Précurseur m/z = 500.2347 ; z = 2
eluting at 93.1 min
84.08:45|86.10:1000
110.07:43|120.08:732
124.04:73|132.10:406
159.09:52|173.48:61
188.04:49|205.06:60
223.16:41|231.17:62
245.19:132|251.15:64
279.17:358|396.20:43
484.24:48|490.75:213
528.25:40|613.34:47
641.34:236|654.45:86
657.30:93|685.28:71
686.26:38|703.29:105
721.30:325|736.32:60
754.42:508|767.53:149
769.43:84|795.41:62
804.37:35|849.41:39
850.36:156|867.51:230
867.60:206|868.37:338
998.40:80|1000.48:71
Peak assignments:
132.10	y1
279.17	y2
795.41	y7
205.06	b2
721.30	b7
868.37	b8
657.30	b7-CH4SO
703.29	b7-H2O
804.37	b8-CH4SO
850.36	b8-H2O
86.10	imm. L/I
120.08	imm. F
159.09	imm. W
Likeliest peptide: GM[+15.9949]WGSSVFL, probability 90%
PTMs: oxidation on M2
Elemental formula: C46H66N10O13S
Monoisotopic mass: 998.4532 Da
Explained intensity: 57%
Cleavages seen: 3 of 8
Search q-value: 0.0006
Protein: DENN domain-containing protein 4C (DENND4C, Q5VZ89)
Residues: 185-193
Protein's organism: Homo sapiens
Residues the ladder does not order: G1-M2, W3-V7

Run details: In terms of species, the sample is from Homo sapiens. Conditions of this sample: run type: fraction series; strain: SK-N-MC expressing HLA-A*02:01; material: cells; health: Ewing sarcoma; treatment: untreated; extract: HLA class I peptides (bb7.2 immunoprecipitation); fraction: 10. Protease treatment was omitted before the peptides were measured. Acquisition instrument: Orbitrap Fusion.